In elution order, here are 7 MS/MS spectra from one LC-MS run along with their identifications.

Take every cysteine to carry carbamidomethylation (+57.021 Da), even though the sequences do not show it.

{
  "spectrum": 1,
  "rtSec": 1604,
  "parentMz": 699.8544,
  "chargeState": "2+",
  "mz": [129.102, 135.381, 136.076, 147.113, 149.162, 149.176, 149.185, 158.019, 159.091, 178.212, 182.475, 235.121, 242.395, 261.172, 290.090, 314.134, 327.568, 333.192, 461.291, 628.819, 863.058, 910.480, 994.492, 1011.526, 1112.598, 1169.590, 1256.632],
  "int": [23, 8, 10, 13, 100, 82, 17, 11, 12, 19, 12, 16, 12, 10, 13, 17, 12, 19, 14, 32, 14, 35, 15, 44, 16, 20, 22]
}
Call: AASGTTGTYQKWK, very high
Assigned peaks: y8+ (1011.53), y7+ (910.48), y11++ (628.82), y1-H2O+ (129.10), y11+ (1256.63), y10+ (1169.59), y2+ (333.19), y8-NH3+ (994.49), y3+ (461.29), y1+ (147.11), immonium W (159.09), immonium Y (136.08)

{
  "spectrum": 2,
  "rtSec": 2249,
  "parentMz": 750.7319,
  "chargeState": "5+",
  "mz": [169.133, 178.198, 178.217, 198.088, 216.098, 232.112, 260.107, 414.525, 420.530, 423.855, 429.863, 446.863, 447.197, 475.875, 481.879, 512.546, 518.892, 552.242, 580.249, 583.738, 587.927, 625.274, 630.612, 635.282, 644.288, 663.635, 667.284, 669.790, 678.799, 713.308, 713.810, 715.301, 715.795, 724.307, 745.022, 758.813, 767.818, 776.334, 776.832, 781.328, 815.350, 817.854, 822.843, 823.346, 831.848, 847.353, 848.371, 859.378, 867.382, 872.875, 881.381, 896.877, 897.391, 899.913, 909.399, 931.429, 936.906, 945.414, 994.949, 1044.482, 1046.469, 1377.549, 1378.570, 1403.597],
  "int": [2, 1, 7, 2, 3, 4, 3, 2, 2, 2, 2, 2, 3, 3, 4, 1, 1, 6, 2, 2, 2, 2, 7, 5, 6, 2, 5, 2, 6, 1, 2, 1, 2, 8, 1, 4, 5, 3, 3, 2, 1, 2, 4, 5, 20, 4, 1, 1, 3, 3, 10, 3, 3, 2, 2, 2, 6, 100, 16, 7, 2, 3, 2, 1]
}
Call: CVCKHPYTGPSCSQVVPVCRPNPCQNSGTCSR, very high
Assigned peaks: b7+ (945.41), b14++ (831.85), y17++ (994.95), b15++ (881.38), b12++ (724.31), y16+++ (630.61), y18++ (1044.48), b9++ (552.24), b11++ (644.29), y16-NH3++ (936.91), b11-H2O++ (635.28), b14-H2O++ isotope (823.35), y6+ (667.28), b13++ (767.82), a2+ (232.11), b14-H2O++ (822.84), y14++ (847.35), b13-H2O++ (758.81), internal SQ (216.10), b15-NH3++ (872.88), b2+ (260.11), b11+++ (429.86), b8+ (1046.47), y5+ (580.25), b15+++ (587.93), y7+ (781.33), y17+++ (663.64), b12-NH3++ (715.80), y10++ (583.74), internal SQ-H2O (198.09), b12-H2O++ (715.30)

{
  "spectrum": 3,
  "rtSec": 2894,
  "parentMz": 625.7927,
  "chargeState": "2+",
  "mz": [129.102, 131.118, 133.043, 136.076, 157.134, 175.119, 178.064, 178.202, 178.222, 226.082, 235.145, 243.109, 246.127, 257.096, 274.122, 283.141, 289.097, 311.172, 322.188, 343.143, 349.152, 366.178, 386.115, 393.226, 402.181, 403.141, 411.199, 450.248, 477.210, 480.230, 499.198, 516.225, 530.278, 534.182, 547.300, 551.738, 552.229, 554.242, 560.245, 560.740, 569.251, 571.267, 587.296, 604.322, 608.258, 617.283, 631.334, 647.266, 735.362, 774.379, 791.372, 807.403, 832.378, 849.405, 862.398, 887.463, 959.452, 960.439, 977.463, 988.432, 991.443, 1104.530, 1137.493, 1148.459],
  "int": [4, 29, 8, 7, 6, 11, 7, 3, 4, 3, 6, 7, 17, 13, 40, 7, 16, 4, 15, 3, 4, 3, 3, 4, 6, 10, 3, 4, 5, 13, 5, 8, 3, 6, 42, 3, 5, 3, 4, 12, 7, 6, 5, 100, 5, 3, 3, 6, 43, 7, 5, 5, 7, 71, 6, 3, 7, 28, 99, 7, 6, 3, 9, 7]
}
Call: LCQNMGPGAFR, very high
Assigned peaks: y6+ (604.32), y9+ (977.46), y8+ (849.41), y7+ (735.36), y5+ (547.30), b2+ (274.12), y9-NH3+ (960.44), a2+ (246.13), internal CQ (289.10), y2+ (322.19), y10-NH3++ (560.74), y1+ (175.12), internal CQN (403.14), y10+ (1137.49), immonium C(cam) (133.04), b4+ (516.23), internal GPGA (283.14), y8-NH3+ (832.38), y10++ (569.25), internal QN (243.11), b3+ (402.18), b5+ (647.27), internal CQNM (534.18), b4-NH3+ (499.20), y6-NH3+ (587.30), y3+ (393.23), y4+ (450.25), p-NH3++ (617.28), internal MGPG (343.14), y5-NH3+ (530.28)
Probably mixed in: KCSTSPLLEACTFHRA/3 at m/z 626.64, with b4+ (477.21), y5+ (631.33), b7+ (774.38), y7+ (862.40), b8+ (887.46), y8+ (991.44), y9+ (1104.53)

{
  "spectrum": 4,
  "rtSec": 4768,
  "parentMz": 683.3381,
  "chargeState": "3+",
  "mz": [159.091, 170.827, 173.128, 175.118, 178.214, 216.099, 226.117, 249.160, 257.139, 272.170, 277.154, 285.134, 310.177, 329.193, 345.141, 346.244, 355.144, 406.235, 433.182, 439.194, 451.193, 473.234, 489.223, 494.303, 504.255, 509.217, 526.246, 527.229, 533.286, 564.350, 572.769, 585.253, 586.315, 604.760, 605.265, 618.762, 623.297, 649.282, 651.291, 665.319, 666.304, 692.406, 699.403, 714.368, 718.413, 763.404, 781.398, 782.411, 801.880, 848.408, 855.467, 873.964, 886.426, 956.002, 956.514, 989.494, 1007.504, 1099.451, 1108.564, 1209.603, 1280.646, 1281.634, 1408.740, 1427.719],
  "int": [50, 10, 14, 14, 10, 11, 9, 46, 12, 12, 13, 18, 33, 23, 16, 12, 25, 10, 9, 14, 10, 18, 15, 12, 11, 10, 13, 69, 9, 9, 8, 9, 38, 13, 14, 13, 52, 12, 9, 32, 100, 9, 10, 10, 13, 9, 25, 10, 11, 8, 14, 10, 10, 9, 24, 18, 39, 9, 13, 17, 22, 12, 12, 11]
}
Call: LYGSEAFATDFQDSAVAKK, high
Assigned peaks: a2+ (249.16), y12+ (1280.65), y11+ (1209.60), b2+ (277.15), y10+ (1108.56), y7+ (718.41), y3+ (346.24), y13+ (1427.72), y13++ (714.37), y17++ (886.43)

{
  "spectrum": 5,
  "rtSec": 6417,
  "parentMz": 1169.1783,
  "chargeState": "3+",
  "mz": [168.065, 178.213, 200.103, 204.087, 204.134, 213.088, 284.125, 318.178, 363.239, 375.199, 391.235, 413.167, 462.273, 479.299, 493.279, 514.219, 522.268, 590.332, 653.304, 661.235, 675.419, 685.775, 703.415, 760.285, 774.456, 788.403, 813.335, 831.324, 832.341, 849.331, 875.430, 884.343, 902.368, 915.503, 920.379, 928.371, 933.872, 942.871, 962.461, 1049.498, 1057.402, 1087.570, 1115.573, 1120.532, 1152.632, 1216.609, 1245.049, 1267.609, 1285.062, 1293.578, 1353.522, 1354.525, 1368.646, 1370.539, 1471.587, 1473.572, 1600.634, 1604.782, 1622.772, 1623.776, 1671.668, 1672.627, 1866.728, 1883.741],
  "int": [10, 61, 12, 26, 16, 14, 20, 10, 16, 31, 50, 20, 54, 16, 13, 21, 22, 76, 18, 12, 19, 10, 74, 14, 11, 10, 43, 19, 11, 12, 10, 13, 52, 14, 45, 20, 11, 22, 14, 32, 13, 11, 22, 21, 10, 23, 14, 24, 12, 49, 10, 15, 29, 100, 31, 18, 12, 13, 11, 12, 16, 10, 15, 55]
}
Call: CSGTEGSVAAPPPVAQLPDAETPSEEDCMFGNGK, high
Assigned peaks: y12+ (1370.54), internal PPPVAQ (590.33), y17+ (1883.74), internal PPPVA (462.27), b10-H2O+ (902.37), internal PPPV (391.24), y24++ (1293.58), b10+ (920.38), y7+ (813.34), y13+ (1471.59), y4+ (375.20), y5+ (522.27), internal PDA (284.13), y8+ (928.37), internal PDAE (413.17), b9-H2O+ (831.32), y6+ (653.30), y15+ (1671.67), y2+ (204.13), y17-NH3+ (1866.73), y12-NH3+ isotope (1354.53), b8-H2O+ (760.29), y23++ (1245.05), internal PD (213.09), b17-H2O+ (1604.78), y9+ (1057.40), internal PPVAQ (493.28), internal AQ (200.10), b17+ isotope (1623.78), y14+ (1600.63), b7-H2O+ (661.24), b9+ (849.33), y24-NH3++ (1285.06), b17+ (1622.77), y17-NH3++ (933.87), y12-NH3+ (1353.52), y3+ (318.18), y12++ (685.78)

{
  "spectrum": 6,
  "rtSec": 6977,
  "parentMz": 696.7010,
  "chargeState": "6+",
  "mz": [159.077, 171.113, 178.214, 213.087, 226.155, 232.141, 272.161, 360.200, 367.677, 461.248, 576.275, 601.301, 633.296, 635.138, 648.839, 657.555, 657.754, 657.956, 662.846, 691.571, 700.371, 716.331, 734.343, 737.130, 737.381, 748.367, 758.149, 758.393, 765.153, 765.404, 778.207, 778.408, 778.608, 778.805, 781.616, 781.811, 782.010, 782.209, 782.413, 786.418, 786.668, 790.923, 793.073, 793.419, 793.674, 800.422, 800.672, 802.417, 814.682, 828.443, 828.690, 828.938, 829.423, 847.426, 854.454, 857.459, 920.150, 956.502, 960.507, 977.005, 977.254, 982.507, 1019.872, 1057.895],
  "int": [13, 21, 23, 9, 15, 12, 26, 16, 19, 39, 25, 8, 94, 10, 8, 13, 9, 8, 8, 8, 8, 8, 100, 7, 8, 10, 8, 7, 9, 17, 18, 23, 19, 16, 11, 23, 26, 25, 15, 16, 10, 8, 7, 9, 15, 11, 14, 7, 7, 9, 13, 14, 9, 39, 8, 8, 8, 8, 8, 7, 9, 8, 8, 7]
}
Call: LGTPDFQLFKNGVAQEPVHLDSPAIKHQFLLTGDTQGR, high
Assigned peaks: y7+ (734.34), y6+ (633.30), y4+ (461.25), y8+ (847.43), b3+ (272.16), y5+ (576.28), b2+ (171.11), y7++ (367.68), y3+ (360.20), internal GT (159.08), y2+ (232.14), internal PDFQLF (748.37), y8-H2O+ (829.42), internal PD (213.09), b13-H2O++ (700.37), y25+++ (920.15), y7-H2O+ (716.33), internal PDFQL (601.30), y9+ (960.51)

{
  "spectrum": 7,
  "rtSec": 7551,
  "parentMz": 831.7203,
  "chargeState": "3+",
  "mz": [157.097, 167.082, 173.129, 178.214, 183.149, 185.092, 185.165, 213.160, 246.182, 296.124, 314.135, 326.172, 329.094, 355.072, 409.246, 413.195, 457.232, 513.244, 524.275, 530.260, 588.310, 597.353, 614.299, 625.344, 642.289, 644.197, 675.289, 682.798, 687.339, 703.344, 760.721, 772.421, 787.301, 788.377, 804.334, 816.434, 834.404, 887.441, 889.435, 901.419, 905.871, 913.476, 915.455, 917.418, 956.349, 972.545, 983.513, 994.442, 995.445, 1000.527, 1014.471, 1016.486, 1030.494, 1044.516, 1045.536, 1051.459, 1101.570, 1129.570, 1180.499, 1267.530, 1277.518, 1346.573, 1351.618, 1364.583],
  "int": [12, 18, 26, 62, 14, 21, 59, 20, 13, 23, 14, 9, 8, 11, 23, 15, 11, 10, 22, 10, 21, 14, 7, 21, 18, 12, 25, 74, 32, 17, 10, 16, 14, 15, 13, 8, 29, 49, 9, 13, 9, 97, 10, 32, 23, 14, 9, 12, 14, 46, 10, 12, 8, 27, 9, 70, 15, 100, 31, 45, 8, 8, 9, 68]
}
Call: LVFQHFDLEPSEGCFYDYVK, very high
Assigned peaks: b9+ (1129.57), y11++ (682.80), y8+ (1051.46), y11+ (1364.58), a2+ (185.17), b7+ (887.44), b8+ (1000.53), y10+ (1267.53), y5+ (687.34), y9+ (1180.50), y6+ (834.40), internal EPS-H2O (296.12), y3+ (409.25), y4+ (524.28), internal PS (185.09), b5+ (625.34), b2+ (213.16), internal PS-H2O (167.08), b6+ (772.42), a9+ (1101.57), internal FQH (413.20), internal EPS (314.14), y7+ isotope (995.45), a5+ (597.35), y2+ (246.18), internal PS-CO (157.10), y7+ (994.44), internal HFDL (513.24), y11-H2O+ (1346.57)
Probably mixed in: TNTNVNCPIECFMPLDVQADR/3 at m/z 832.04, with b5+ (530.26), y5+ (588.31), b7+ (804.33), y8+ (913.48), b9+ (1014.47), y9+ (1044.52), y11+ (1351.62)

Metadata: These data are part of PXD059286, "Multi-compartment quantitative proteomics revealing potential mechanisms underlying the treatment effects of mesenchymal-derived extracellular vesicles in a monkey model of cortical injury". Sample origin: Macaca mulatta. Conditions of this sample: material: depleted plasma; health: cortical injury of primary motor cortex; time: 14 days after injury (before second infusion). Protein cleavage by trypsin. MS instrument: Orbitrap Fusion Lumos | fragmentation: HCD.